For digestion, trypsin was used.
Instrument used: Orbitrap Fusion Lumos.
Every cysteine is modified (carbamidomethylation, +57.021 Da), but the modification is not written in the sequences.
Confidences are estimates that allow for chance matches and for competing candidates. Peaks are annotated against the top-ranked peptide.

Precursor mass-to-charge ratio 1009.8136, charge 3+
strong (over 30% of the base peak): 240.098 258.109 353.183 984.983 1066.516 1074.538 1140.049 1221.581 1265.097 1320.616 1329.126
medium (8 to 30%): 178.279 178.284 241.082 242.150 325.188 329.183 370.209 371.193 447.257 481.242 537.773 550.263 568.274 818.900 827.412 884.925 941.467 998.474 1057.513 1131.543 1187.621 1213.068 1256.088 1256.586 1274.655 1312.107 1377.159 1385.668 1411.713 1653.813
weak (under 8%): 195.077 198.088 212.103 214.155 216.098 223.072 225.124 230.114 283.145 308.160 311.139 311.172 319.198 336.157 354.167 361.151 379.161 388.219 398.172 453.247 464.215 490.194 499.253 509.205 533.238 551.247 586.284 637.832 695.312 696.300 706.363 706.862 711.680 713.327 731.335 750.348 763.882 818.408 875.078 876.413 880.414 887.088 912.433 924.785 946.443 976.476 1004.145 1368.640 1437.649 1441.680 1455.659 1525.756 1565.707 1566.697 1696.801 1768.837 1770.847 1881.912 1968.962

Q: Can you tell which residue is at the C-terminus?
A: Lysine (K)

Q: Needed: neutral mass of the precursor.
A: Computed: 3026.419 Da. Method: (m/z − 1.00728) × 3.

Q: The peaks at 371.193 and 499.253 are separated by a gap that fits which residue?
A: They sit 128.060 apart, and that matches glutamine (Q) (residue mass 128.059).

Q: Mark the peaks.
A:
319.20	y3 +TAK
447.26	y4 +Q
1074.54	y9
537.77	y9++
1187.62	y10 +I
1274.66	y11 +S
637.83	y11++
1411.71	y12 +H
706.36	y12++
1525.76	y13 +N
1653.81	y14 +Q
827.41	y14++
1768.84	y15 +D
884.93	y15++
1881.91	y16 +L
941.47	y16++
1968.96	y17 +S
984.98	y17++
1066.52	y18++ +Y
1140.05	y19++ +F
1221.58	y20++ +Y
1265.10	y21++ +S
1329.13	y22++ +Q
1385.67	y23++ +I
258.11	b2 +EQ
371.19	b3 +I
499.25	b4 +Q
586.28	b5 +S
1057.51	y9-NH3
818.41	y14-H2O++
818.90	y14-NH3++
876.41	y15-NH3++
976.48	y17-NH3++
1131.54	y19-NH3++
1213.07	y20-NH3++
1256.09	y21-H2O++
1256.59	y21-NH3++
1320.62	y22-NH3++
1377.16	y23-NH3++
240.10	b2-H2O
241.08	b2-NH3
353.18	b3-H2O
481.24	b4-H2O
568.27	b5-H2O
731.34	b6-H2O
230.11	a2
1004.15	prec-NH3+++
198.09	internal QS-H2O
212.10	internal PN
214.16	internal QI-CO
216.10	internal QS
242.15	internal QI
283.15	internal YF-CO
311.14	internal YF
311.17	internal IQS-H2O
325.19	internal IPN
329.18	internal IQS
361.15	internal QSY-H2O
370.21	internal QIQ
379.16	internal QSY
398.17	internal SYF

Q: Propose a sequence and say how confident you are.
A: EQIQSYFYSLDQNHSIPNRMEQTAK
Probability correct: 0.99

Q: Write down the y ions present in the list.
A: y3, y4, y9, y10, y11, y12, y13, y14, y15, y16, y17, y18, y19, y20, y21, y22 and y23.